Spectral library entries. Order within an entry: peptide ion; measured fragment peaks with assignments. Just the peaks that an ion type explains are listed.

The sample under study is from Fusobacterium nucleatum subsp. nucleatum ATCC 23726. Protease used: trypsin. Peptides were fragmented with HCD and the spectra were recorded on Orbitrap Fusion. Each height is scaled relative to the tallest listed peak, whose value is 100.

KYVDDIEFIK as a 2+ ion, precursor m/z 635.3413
120.081	34 <F immonium>
129.102	100 <y1-H2O>
130.086	21 <y1-NH3>
136.076	16 <Y immonium>
147.113	33 <y1>
260.197	19 <y2>
264.171	5 <a2>
274.156	8 <b2-H2O>
275.140	6 <b2-NH3>
292.166	7 <b2>
330.130	11 <internal-VDD>
344.146	11 <internal-DDI>
358.162	8 <internal-DIE>
373.224	6 <b3-H2O>
390.203	8 <internal-IEF>
407.266	21 <y3>
443.215	5 <internal-VDDI>
473.189	18 <internal-DDIE>
493.194	11 <internal-YVDD>
505.230	5 <internal-DIEF>
536.309	13 <y4>
621.288	7 <b5>
649.394	10 <y5>
734.374	7 <b6>
764.422	8 <y6>
863.417	13 <b7>
879.448	17 <y7>
978.516	23 <y8>
1010.486	8 <b8>
1141.581	15 <y9>
Match confidence: 0.99

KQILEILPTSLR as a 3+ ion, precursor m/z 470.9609
158.093	6 <y1-NH3>
171.113	6 <internal-PT-CO>
173.129	3 <internal-SL-CO>
175.119	33 <y1>
199.108	4 <internal-PT>
199.181	3 <internal-IL-CO>
201.124	3 <internal-SL>
227.176	3 <internal-IL>
233.165	3 <b4-H2O++>
239.151	3 <b2-H2O>
240.135	5 <b2-NH3>
242.150	3 <internal-QI>
243.134	5 <internal-LE>
257.161	5 <b2>
268.130	6 <internal-PTS-H2O>
271.177	9 <y2-NH3>
286.140	4 <internal-PTS>
287.172	16 <y5++>
288.204	7 <y2>
352.235	4 <b3-H2O>
353.219	5 <b3-NH3>
356.219	10 <internal-ILE>
358.209	4 <y3-NH3>
370.246	10 <b3>
375.236	12 <y3>
469.303	3 <internal-ILEI>
476.284	28 <y4>
483.330	9 <b4>
555.326	11 <y5-H2O>
556.313	7 <y5-NH3>
573.337	100 <y5>
584.377	3 <a5>
594.362	6 <b5-H2O>
595.349	3 <b5-NH3>
612.372	28 <b5>
686.420	5 <y6>
697.462	6 <a6>
725.457	22 <b6>
Match confidence: 0.99

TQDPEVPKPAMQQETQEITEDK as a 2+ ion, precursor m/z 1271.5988
213.087	28 <b2-NH3>
230.114	55 <b2>
262.140	58 <y2>
326.172	91 <internal-PEV>
342.130	83 <internal-DPE>
345.141	100 <b3>
373.173	36 <y3-H2O>
391.184	30 <y3>
441.200	29 <internal-DPEV>
492.231	99 <y4>
553.229	22 <b5-H2O>
571.237	68 <b5>
605.317	39 <y5>
670.306	91 <b6>
734.362	35 <y6>
824.383	46 <y14++>
936.955	48 <y16++>
963.462	34 <y8>
1092.516	24 <y9>
1099.535	41 <y19++>
1220.570	20 <y10>
1647.756	89 <y14>
1872.906	66 <y16>
Match confidence: 0.99

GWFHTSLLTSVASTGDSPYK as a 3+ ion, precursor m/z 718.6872
159.092	13 <W immonium>
159.113	19 <internal-SV-CO>
171.077	16 <internal-TS-H2O>
173.129	100 <internal-SL-CO>
183.113	15 <internal-SL-H2O>
187.108	10 <internal-SV>
189.087	10 <internal-TS>
201.124	62 <internal-SL>
233.129	18 <internal-PY-CO>
244.109	12 <b2>
261.124	17 <internal-PY>
310.177	23 <y2>
407.230	92 <y3>
494.262	66 <y4>
528.237	14 <b4>
556.781	11 <b10-H2O++>
609.290	11 <y5>
629.284	18 <b5>
666.312	57 <y6>
698.306	16 <b6-H2O>
716.316	18 <b6>
767.359	43 <y7>
801.406	13 <a7>
811.391	42 <b7-H2O>
829.401	56 <b7>
836.380	12 <y8-H2O>
854.391	95 <y8>
907.418	19 <y9-H2O>
924.474	12 <b8-H2O>
925.429	95 <y9>
942.483	52 <b8>
1024.496	14 <y10>
1025.516	19 <b9-H2O>
1111.532	10 <y11>
1112.551	28 <b10-H2O>
1130.564	11 <b10>
1229.630	13 <b11>
Match confidence: 0.99